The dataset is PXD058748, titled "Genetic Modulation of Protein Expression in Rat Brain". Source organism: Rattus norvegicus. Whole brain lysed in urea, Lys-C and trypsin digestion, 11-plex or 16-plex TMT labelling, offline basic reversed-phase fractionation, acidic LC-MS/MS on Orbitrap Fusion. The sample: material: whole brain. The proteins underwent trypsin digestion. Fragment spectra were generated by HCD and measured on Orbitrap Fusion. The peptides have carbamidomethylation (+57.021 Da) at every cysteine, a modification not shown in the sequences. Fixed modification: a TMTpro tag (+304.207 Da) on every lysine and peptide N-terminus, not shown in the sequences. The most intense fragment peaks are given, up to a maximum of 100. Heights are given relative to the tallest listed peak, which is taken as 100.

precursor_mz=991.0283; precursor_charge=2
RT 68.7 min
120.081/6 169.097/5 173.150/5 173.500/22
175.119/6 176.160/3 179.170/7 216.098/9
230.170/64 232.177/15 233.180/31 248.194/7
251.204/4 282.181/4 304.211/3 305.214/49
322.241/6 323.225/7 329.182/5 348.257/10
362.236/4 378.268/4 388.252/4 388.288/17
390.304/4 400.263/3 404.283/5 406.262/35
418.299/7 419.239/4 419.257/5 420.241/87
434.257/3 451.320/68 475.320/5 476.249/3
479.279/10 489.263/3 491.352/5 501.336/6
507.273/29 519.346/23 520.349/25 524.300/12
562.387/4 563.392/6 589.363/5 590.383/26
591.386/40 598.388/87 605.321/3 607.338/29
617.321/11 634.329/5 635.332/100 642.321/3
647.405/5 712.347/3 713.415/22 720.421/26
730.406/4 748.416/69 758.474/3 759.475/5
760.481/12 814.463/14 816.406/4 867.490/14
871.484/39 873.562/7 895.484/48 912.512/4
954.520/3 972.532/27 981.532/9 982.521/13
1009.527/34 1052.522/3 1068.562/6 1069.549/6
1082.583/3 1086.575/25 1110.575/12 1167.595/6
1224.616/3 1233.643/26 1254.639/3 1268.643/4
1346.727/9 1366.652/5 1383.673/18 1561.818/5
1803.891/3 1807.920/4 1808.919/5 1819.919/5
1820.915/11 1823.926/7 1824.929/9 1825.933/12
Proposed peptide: DSQLFNTGTDFK, 99%
Mods: only the fixed ones
Calculated monoisotopic mass: 1980.0450 Da
Precursor mass error: -1.5 ppm
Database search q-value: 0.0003
Residues the ladder does not order: none
Fragment assignments: 120.08 -> immonium F | 216.10 -> internal SQ | 305.21 -> whole tag | 329.18 -> internal SQL | 420.24 -> b1 | 451.32 -> y1 | 476.25 -> internal SQLF | 479.28 -> a2 | 489.26 -> b2-H2O | 507.27 -> b2 | 598.39 -> y2 | 607.34 -> a3 | 617.32 -> y8²⁺ | 635.33 -> b3 | 713.42 -> y3 | 720.42 -> a4 | 730.41 -> b4-H2O | 748.42 -> b4 | 814.46 -> y4 | 867.49 -> a5 | 871.48 -> y5 | 895.48 -> b5 | 954.52 -> y6-H2O | 972.53 -> y6 | 981.53 -> a6 | 982.52 -> prec-NH3²⁺ | 1009.53 -> b6 | 1068.56 -> y7-H2O | 1069.55 -> y7-NH3 | 1082.58 -> a7 | 1086.58 -> y7 | 1110.58 -> b7 | 1167.60 -> b8 | 1233.64 -> y8 | 1268.64 -> b9 | 1346.73 -> y9 | 1366.65 -> b10-NH3 | 1383.67 -> b10 | 1561.82 -> y11